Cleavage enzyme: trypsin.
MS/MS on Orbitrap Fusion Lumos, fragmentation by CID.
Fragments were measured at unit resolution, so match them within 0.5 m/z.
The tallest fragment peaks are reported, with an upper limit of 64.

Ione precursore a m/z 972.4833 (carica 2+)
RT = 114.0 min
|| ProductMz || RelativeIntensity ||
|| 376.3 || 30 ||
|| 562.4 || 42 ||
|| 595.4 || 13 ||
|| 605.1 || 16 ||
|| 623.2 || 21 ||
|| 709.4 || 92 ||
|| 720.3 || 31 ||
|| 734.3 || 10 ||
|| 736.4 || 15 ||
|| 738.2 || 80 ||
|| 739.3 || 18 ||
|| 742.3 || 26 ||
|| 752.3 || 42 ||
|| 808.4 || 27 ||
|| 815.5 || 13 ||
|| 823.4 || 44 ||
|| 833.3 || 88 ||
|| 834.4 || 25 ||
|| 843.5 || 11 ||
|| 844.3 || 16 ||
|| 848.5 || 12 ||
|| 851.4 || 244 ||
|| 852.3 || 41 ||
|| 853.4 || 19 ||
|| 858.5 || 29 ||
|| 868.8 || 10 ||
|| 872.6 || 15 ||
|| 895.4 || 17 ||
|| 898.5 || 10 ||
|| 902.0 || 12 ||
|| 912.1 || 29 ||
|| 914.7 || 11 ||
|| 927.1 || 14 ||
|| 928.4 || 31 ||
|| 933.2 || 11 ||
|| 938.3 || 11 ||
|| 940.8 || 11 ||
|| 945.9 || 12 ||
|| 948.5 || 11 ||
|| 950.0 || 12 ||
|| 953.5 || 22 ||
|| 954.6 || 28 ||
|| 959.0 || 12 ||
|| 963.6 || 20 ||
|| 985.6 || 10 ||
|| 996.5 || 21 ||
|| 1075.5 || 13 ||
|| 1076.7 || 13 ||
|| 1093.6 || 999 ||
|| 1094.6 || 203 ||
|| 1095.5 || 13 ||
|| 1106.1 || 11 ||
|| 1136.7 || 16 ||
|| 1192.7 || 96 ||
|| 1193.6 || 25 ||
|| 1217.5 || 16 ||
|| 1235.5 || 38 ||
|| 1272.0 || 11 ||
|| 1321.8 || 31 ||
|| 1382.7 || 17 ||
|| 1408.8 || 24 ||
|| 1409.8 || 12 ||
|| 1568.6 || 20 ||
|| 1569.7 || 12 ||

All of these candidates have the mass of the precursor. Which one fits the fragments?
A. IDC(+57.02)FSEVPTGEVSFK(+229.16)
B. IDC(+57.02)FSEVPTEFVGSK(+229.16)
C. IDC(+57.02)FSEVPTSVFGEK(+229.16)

Candidate C: IDC(+57.02)FSEVPTSVFGEK(+229.16).

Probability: 99%
Fragment assignments: 376.3 y1; 562.4 y3; 709.4 y4; 808.4 y5; 996.5 y7; 1093.6 y8; 1192.7 y9; 1321.8 y10; 1408.8 y11; 858.5 y13++; 623.2 b5; 752.3 b6; 851.4 b7; 1235.5 b11; 1382.7 b12; 1568.6 b14; 833.3 b7-H2O; 823.4 a7; 963.6 prec-H2O++; 834.4 b7-H2O isotope; 852.3 b7 isotope; 1094.6 y8 isotope; 1193.6 y9 isotope; 1409.8 y11 isotope; 1569.7 b14 isotope